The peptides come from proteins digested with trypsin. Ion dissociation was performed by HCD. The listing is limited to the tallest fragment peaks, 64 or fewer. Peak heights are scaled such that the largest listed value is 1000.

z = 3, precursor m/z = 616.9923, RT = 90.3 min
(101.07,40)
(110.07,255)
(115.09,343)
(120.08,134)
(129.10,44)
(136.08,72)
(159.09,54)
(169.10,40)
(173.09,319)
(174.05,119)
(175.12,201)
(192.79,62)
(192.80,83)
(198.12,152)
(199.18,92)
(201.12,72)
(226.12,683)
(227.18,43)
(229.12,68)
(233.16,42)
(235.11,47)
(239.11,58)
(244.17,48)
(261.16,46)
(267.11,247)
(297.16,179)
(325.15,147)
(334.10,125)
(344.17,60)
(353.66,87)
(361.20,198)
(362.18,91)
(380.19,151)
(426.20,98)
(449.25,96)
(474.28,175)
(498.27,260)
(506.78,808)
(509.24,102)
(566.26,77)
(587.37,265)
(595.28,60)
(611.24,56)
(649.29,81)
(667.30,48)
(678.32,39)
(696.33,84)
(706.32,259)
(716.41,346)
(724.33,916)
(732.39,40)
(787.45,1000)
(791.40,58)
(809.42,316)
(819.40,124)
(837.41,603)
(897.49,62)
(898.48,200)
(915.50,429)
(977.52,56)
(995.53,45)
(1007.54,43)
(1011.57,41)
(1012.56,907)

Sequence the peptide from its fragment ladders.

From precursor m/z 616.9923 and charge 3+, the neutral mass comes to 1847.955 Da.

From a start of water plus a proton (19.018), the y ions read from the C-terminal end:
y1 175.12: +156.10 = R
y2 361.20: +186.08 = W
y3 474.28: +113.08 = L/I
y4 587.37: +113.09 = L/I
y5 716.41: +129.04 = a gap consistent with E
y6 787.45: +71.04 = A
y7 915.50: +128.05 = Q
y8 1012.56: +97.06 = P
MH+ - last y ion: 836.40 = a stretch that the mass alone does not identify

b-ion series, N-terminus onward, starting at 1.007 (a proton):
b2 267.11: +266.10 = a gap that fits E + H (order open)
b3 380.19: +113.08 = L/I
b4 509.24: +129.05 = E
b5 566.26: +57.02 = G
b6 667.30: +101.04 = T
b7 724.33: +57.03 = G
b8 837.41: +113.08 = L/I

Sequence with mass gaps: [266.10 Da]LEGTGLPQA[129.04 Da]LLWR. I and L are not distinguished.

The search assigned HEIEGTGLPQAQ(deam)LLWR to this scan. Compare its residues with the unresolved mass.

The gap of 266.10 is HE, calculated 266.102.
The gap of 129.04 is Q(deam), calculated 129.043.
The peptide's calculated mass is 1847.953 Da.

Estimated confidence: near certain
Matched peaks:
ion	m/z
y6	787.45
b7	724.33
y8	1012.56
y8^2+	506.78
PQ internal	226.12
b8	837.41
y7	915.50
y5	716.41
a8	809.42
y4	587.37
y8-NH3^2+	498.27
b7-H2O	706.32
imm. H	110.07
b2	267.11
y1	175.12
y7-NH3	898.48
y2	361.20
PQA internal	297.16
y3	474.28
PQ-CO internal	198.12
b3	380.19
b6-H2O^2+	325.15
b8-H2O	819.40
b4	509.24
PQAQ(deam) internal	426.20
LL-CO internal	199.18
b3-H2O	362.18
b7-H2O^2+	353.66
a7	696.33
b6-H2O	649.29
b5	566.26
y2-NH3	344.17
a2	239.11
imm. W	159.09
b6	667.30
y8-NH3	995.53
LL internal	227.18
imm. Q	101.07